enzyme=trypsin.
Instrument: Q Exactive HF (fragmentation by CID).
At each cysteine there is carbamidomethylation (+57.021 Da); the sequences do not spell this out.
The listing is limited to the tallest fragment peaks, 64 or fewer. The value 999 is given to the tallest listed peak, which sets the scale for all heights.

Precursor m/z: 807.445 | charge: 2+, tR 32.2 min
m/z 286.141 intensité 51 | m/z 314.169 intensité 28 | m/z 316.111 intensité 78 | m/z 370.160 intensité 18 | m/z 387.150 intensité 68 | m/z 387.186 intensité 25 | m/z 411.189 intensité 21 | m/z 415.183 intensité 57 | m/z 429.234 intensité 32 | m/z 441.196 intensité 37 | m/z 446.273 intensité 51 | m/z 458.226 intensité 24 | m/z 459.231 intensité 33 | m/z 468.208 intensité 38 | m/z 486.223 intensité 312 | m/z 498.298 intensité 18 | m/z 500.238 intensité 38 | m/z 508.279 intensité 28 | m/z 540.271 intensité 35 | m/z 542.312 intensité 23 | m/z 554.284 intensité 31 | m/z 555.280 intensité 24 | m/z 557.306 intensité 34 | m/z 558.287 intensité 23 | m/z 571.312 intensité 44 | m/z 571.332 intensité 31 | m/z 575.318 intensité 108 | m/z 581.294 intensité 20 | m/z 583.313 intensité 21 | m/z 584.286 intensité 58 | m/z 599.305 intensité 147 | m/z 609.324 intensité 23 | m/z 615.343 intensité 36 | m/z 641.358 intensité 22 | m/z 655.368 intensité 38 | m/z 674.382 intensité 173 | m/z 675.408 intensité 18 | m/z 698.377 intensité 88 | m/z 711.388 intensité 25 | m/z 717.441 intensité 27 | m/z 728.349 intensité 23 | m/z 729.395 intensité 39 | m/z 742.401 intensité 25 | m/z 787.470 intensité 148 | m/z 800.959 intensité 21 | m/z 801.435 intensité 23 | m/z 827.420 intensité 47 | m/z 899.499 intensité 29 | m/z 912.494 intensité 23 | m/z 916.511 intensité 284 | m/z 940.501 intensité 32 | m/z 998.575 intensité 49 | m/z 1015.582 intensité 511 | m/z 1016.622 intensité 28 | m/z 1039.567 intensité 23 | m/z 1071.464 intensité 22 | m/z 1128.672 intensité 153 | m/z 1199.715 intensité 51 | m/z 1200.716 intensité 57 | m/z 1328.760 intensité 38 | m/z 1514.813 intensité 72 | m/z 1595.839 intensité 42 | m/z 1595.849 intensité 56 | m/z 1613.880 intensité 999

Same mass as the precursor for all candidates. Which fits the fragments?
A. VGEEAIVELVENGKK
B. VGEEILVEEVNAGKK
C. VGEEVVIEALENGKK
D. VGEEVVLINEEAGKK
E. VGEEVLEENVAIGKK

Candidate A. Ion matches (b and y): 19 for A, 7 for B, 9 for C, 6 for D and 6 for E.

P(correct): 0.99
Ion assignments: precursor at 1613.880, y9 at 1015.582, b5 at 486.223, y8 at 916.511, y6 at 674.382, y10 at 1128.672, y7 at 787.470, b6 at 599.305, y5 at 575.318, b7 at 698.377, y14 at 1514.813, internal GEEA at 387.150, y11 M+1 at 1200.716, b4 at 415.183, b3 at 286.141, y4 at 446.273, y11 at 1199.715, b8 at 827.420, a6 at 571.312, y13²⁺ at 729.395, y12 at 1328.760, b5-H2O at 468.208, y5-H2O at 557.306, b9 at 940.501, y8-NH3 at 899.499, internal EAI at 314.169, a4 at 387.186, a5 at 458.226, b10 at 1039.567, y5-NH3 at 558.287, b6-H2O at 581.294